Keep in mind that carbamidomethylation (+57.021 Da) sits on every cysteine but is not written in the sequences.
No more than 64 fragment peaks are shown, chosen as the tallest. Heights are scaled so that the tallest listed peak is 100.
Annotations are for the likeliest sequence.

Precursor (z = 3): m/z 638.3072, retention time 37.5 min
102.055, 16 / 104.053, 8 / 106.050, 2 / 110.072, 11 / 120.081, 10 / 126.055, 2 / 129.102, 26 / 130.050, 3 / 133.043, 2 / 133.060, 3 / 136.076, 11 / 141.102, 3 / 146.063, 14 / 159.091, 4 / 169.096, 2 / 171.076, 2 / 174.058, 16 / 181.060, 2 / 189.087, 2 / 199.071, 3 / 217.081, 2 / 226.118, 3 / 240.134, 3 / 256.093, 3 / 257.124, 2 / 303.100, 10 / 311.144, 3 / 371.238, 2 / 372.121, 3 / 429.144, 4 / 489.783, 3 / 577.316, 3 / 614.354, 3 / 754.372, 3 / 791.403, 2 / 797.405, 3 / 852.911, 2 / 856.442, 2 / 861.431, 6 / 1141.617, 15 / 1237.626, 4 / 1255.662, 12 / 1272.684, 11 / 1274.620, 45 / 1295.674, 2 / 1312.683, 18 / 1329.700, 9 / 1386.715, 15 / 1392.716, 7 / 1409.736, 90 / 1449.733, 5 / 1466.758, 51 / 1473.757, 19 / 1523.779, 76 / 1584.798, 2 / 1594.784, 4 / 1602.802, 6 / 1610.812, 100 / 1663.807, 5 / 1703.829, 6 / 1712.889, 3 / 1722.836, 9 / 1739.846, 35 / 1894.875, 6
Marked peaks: 489.783 (y9^2+), 1141.617 (y10 +Y), 1255.662 (y11 +N), 1312.683 (y12 +G), 1409.736 (y13 +P), 1466.758 (y14 +G), 1523.779 (y15 +G), 1610.812 (y16 +S), 1739.846 (y17 +E), 174.058 (b1 +[+42.0106]-M), 303.100 (b2 +E), 1392.716 (y13-17), 1449.733 (y14-17), 1722.836 (y17-17), 861.431 (y17-18^2+), 372.121 (b3-18), 429.144 (b4-18), 146.063 (a1), 189.087 (int(ES-28)), 199.071 (int(ES-18)), 217.081 (int(ES)), 102.055 (immonium E), 104.053 (immonium M), 110.072 (immonium H), 136.076 (immonium Y)
First choice: [+42.0106]-MESGGPGNYSAAARRPLH (firm)
Modifications: acetylation on the N-terminus | Formula: C80H125N27O26S | Calculated mass: 1911.9010 Da | Matched intensity: 70% | Backbone bonds with an ion: 9 of 17 | From protein: Aminopeptidase B (Rnpep, Q8VCT3) | Position in protein: 1-18

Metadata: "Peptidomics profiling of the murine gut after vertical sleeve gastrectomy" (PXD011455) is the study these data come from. This one is from Mus musculus. The sample: extract: 80% acetonitrile supernatant, HLB solid phase extraction, reduced and alkylated peptides. Proteolytic digestion was not part of the sample preparation. Instrument used: Q Exactive.